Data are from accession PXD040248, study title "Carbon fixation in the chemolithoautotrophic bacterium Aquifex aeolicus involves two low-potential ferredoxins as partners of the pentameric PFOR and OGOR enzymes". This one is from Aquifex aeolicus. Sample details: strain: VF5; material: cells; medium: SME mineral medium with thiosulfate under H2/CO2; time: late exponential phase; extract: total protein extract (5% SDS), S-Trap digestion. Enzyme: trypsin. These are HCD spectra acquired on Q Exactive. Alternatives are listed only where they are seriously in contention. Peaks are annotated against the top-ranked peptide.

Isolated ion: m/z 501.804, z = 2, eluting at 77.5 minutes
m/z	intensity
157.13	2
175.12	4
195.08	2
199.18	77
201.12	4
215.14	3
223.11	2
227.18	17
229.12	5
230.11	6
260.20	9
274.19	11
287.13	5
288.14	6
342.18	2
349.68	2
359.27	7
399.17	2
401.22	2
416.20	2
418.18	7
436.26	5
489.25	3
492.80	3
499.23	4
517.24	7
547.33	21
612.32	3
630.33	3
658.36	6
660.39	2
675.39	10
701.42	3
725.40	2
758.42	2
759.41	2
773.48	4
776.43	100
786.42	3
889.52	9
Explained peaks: y7 776.43 | a2 199.18 | y5 547.33 | b2 227.18 | y6 675.39 | y8 889.52 | y2 260.20 | int TQGM 418.18 | y3 359.27 | int GMV 288.14 | int TQ 230.11 | y6-NH3 658.36 | int TQG 287.13 | y8-H2O++ 436.26 | int IT 215.14 | prec-H2O++ 492.80 | y7-H2O 758.42 | b7-H2O 725.40 | int GMVL 401.22 | int QGMV 416.20 | y7-NH3 759.41
Match: LITQGMVLK
P(correct): 0.99
PTMs: none
Chemical formula: C45H83N11O12S
Explained intensity: 81%
Protein match: Leucine--tRNA ligase subunit alpha (leuS, O66680)
Protein's organism: Aquifex aeolicus
Neutral mass: 1001.593 Da